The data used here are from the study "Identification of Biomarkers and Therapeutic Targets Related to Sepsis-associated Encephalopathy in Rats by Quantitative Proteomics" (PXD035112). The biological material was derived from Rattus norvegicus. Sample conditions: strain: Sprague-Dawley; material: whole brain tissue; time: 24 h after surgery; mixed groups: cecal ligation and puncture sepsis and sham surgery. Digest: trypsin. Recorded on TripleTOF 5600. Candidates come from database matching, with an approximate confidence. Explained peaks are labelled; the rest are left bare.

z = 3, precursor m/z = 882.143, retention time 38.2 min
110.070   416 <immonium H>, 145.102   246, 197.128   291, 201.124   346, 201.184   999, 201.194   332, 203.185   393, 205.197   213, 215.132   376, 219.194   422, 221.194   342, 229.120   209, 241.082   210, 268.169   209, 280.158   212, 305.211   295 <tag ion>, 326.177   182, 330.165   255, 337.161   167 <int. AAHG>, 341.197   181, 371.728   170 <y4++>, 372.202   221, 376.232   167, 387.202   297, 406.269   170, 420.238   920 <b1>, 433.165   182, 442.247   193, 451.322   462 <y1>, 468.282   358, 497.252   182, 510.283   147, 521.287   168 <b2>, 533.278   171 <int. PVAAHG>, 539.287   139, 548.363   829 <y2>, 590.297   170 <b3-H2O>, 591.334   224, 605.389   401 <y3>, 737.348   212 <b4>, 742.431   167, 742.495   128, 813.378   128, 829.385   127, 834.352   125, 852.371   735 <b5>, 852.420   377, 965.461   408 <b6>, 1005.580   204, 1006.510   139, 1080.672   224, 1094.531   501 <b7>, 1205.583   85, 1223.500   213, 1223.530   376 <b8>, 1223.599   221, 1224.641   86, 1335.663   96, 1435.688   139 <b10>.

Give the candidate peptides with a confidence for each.
[+304.2054]-DTSEDIEELVEPVAAHGPK[+304.2054] - 0.99

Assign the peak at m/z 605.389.
The annotation at m/z 605.389 is y3, which stands for the last 3 residues (GPK), charge 1+.

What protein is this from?
26S proteasome non-ATPase regulatory subunit 1 (Psmd1, O88761), residues 916 to 934.

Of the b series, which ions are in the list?
b1, b2, b4, b5, b6, b7, b8 and b10.

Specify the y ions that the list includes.
y1, y2, y3 and y4.